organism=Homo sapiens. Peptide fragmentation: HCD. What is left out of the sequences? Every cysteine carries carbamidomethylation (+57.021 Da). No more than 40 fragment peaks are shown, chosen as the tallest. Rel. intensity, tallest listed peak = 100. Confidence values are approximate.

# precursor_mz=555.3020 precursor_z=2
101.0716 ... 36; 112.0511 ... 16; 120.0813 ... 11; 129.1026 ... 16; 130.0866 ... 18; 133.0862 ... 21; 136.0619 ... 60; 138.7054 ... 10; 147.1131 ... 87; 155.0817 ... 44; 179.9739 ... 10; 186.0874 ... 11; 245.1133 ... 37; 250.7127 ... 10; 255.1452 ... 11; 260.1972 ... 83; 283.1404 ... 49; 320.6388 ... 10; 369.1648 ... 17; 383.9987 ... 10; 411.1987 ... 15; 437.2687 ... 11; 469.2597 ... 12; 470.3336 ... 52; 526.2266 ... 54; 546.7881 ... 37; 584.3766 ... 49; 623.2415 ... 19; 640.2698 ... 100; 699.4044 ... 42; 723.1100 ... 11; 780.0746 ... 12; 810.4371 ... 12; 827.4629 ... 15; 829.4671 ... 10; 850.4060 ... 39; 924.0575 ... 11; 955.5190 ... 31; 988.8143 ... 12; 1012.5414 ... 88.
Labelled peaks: 147.1131 = y1 +K | 260.1972 = y2 +L | 470.3336 = y4 +PL | 584.3766 = y5 +N | 699.4044 = y6 +D | 827.4629 = y7 +Q | 955.5190 = y8 +Q | 1012.5414 = y9 +G | 155.0817 = b2 +PG | 283.1404 = b3 +Q | 411.1987 = b4 +Q | 526.2266 = b5 +D | 640.2698 = b6 +N | 850.4060 = b8 +PL | 129.1026 = y1-H2O | 130.0866 = y1-NH3 | 810.4371 = y7-NH3 | 469.2597 = y8-H2O++ | 623.2415 = b6-NH3 | 255.1452 = a3 | 546.7881 = precursor-NH3++ | 186.0874 = internal GQ | 101.0716 = imm. Q
Best candidate: PGQQDNPLLK (0.99)
Modified residues: none; Molecular formula: C48H80N14O16; Calculated mass: 1108.5877 Da; Mass error: +1.6 ppm; Matched intensity: 77%; Bonds covered: 8 of 9; Source protein: Lysine-specific demethylase 3B (KDM3B, Q7LBC6); Protein's organism: Homo sapiens